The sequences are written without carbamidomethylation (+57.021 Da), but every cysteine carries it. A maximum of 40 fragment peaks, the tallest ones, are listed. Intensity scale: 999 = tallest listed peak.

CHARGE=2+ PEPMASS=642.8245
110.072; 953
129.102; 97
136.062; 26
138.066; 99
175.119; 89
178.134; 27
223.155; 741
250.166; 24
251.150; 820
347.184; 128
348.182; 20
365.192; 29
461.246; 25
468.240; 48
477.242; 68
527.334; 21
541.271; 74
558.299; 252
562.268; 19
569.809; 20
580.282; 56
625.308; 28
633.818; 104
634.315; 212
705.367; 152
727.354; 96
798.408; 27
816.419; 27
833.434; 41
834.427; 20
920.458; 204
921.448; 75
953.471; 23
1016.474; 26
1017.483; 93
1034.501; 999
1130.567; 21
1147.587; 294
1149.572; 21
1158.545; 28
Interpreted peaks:
175.119 y(1) +R
461.246 y(4) +GTQ
558.299 y(5) +P
705.367 y(6) +F
920.458 y(8) +SQ
1034.501 y(9) +N
1147.587 y(10) +L
251.150 b(2) +HL
365.192 b(3) +N
580.282 b(5) +SQ
727.354 b(6) +F
541.271 y(5)-NH3
1017.483 y(9)-NH3
1130.567 y(10)-NH3
347.184 b(3)-H2O
562.268 b(5)-H2O
223.155 a(2)
633.818 prec-H2O++
634.315 prec-NH3++
110.072 imm(H)
Shortlist: {"HLNSQFPGTQR": "99%"}
PTMs: none; Molecular formula: C55H85N19O17; Calculated mass: 1283.6371 Da; Observed mass: 1283.634 Da; Order not shown by the fragments: S4-Q5, G8-Q10

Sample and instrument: The sample comes from Homo sapiens. Conditions of this sample: run type: fraction series; strain: Hep3B; material: cells; health: hepatocellular carcinoma; method: Q Exactive, data-dependent LC-MS/MS; fraction: fraction 5. The data were collected using HCD fragmentation.